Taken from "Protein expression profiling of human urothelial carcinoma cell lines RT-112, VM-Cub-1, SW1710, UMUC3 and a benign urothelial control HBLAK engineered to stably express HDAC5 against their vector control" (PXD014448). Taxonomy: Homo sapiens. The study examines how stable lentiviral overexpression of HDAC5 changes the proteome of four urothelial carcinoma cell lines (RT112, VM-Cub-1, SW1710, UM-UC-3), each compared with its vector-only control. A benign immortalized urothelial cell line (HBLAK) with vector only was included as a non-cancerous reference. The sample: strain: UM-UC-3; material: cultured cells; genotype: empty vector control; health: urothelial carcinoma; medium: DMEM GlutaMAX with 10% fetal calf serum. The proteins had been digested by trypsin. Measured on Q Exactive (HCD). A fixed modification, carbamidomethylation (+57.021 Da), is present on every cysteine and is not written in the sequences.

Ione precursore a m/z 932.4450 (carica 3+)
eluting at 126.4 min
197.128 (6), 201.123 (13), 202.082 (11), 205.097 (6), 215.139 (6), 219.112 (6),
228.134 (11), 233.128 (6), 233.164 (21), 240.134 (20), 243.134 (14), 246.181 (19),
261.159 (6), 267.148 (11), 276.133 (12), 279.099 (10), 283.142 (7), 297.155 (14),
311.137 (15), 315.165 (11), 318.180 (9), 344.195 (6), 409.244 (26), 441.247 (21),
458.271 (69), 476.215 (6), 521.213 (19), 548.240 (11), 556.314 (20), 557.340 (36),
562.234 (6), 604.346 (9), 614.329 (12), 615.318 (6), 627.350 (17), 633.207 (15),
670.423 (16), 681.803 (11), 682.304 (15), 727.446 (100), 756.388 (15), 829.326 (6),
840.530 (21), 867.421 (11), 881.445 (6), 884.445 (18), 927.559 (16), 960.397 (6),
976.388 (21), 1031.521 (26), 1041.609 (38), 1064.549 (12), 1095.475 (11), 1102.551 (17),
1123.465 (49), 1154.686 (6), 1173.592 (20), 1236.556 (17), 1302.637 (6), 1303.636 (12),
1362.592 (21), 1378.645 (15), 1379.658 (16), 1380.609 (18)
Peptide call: YGDCHPVFFIGSLEAAFQEAFYVK 99%
Mods: only the fixed ones | Elemental formula: C133H183N29O36S | Calculated monoisotopic mass: 2794.3101 Da | Matched intensity: 39% | Cleavages seen: 16 of 23 | Protein's organism: Homo sapiens | Residues whose order the peaks leave open: Y1-H5, P6-V7, G11-S12, V23-K24
Assigned peaks:
- 246.181: y2
- 409.244: y3
- 556.314: y4
- 627.350: y5
- 756.388: y6
- 884.445: y7
- 1031.521: y8
- 1102.551: y9
- 1173.592: y10
- 1302.637: y11
- 633.207: b5
- 829.326: b7
- 976.388: b8
- 1123.465: b9
- 562.234: b9^2
- 1236.556: b10
- 1380.609: b12
- 867.421: y7-17
- 1362.592: b12-18
- 681.803: b12-18^2
- 1095.475: a9
- 318.180: internal FIG
- 344.195: internal PVF
- 476.215: internal AFQE
- 604.346: internal PVFFI
- 682.304: b12-18^2 M+1